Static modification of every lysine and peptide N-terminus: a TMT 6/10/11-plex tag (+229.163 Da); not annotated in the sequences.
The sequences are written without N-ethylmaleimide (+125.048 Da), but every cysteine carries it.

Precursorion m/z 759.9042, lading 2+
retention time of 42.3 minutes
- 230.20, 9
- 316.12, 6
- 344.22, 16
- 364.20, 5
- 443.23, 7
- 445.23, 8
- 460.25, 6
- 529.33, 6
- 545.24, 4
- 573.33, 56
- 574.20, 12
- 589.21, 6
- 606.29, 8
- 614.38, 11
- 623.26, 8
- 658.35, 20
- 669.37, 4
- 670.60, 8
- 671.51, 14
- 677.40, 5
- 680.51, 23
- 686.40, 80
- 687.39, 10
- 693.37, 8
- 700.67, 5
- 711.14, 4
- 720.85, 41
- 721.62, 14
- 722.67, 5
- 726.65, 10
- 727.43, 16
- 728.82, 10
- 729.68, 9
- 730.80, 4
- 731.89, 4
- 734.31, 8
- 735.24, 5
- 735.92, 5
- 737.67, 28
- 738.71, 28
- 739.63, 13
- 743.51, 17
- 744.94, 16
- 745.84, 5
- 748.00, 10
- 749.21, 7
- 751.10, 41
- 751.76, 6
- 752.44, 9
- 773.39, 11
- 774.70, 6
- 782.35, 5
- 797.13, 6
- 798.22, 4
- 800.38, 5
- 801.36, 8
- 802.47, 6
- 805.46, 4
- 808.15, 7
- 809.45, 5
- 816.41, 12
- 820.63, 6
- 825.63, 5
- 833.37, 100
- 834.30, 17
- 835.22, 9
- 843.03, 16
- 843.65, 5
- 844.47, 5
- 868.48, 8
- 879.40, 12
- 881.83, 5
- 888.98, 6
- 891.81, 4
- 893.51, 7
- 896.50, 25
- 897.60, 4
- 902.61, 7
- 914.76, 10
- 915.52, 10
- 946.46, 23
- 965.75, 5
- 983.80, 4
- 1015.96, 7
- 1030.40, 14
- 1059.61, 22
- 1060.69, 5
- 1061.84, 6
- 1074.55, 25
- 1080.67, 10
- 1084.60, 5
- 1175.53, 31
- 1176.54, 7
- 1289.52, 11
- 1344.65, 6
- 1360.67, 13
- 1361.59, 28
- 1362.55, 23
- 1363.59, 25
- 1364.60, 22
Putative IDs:
1. NTQIPLYCGR (99%)
Formula: C64[13C]4H108N17[15N]O19S
Theoretical neutral mass: 1517.7863 Da
Precursor mass error: +4.9 ppm
Explained intensity: 44%
Bond coverage: 7 of 9
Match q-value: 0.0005
From protein: Unconventional myosin-XIX (Myo19, Q5SV80)
Position in protein: 731-740
Species: Mus musculus
Precursor neutral mass: 1517.794 Da
Fragment annotation: 316.12 -> a1; 344.22 -> b1; 443.23 -> y3-NH3; 445.23 -> b2; 460.25 -> y3; 545.24 -> a3; 573.33 -> b3; 574.20 -> b3 M+1; 606.29 -> y4-NH3; 623.26 -> y4; 658.35 -> a4; 669.37 -> b4-NH3; 686.40 -> b4; 687.39 -> b4 M+1; 751.10 -> precursor-H2O++; 816.41 -> y6-NH3; 833.37 -> y6; 834.30 -> y6 M+1; 896.50 -> b6; 897.60 -> b6 M+1; 946.46 -> y7; 1059.61 -> b7; 1060.69 -> b7 M+1; 1074.55 -> y8; 1175.53 -> y9; 1176.54 -> y9 M+1; 1344.65 -> b9

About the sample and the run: Material from Mus musculus was analysed. The peptides result from digestion with trypsin. The instrument in this experiment was LTQ Orbitrap Velos; ions were fragmented by CID. Expect fragment mass errors of up to 0.5 m/z.